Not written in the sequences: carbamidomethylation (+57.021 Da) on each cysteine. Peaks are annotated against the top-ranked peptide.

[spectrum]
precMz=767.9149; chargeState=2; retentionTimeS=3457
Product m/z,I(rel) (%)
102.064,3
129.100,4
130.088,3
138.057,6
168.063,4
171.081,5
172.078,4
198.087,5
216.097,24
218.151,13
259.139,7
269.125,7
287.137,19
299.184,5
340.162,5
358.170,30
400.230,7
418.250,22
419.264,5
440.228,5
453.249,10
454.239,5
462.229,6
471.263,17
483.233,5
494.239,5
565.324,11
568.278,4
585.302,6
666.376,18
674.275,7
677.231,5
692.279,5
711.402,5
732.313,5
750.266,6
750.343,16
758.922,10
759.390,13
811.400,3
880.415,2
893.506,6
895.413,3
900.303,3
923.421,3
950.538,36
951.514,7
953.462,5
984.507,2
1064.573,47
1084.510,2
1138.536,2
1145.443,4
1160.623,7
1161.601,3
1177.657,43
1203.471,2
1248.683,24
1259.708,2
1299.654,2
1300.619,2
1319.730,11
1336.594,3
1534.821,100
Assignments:
* 130.088 = y1-NH3
* 198.087 = b2-H2O
* 216.097 = b2
* 218.151 = y2
* 259.139 = a3
* 269.125 = b3-H2O
* 287.137 = b3
* 340.162 = b4-H2O
* 358.170 = b4
* 453.249 = b5-H2O
* 471.263 = b5
* 565.324 = y5
* 568.278 = b6-NH3
* 585.302 = b6
* 666.376 = y6
* 758.922 = p-H2O++
* 759.390 = p-NH3++
* 893.506 = y8
* 950.538 = y9
* 953.462 = b10-NH3
* 1064.573 = y10
* 1160.623 = y11-NH3
* 1177.657 = y11
* 1248.683 = y12
* 1299.654 = b13-H2O
* 1319.730 = y13
* 1534.821 = p
Peptide call: NTAALNGNITFSIAK (high, 99%)
Molecular formula: C67H111N19O22
Intensity explained: 72%
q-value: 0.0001
Residues the ladder does not order: N1-T2, N8-I9, F11-I13, A14-K15

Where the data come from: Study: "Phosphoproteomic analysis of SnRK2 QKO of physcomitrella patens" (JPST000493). Sample conditions: organism: Physcomitrella patens. The protease here was trypsin. The measurements were made on TripleTOF 5600.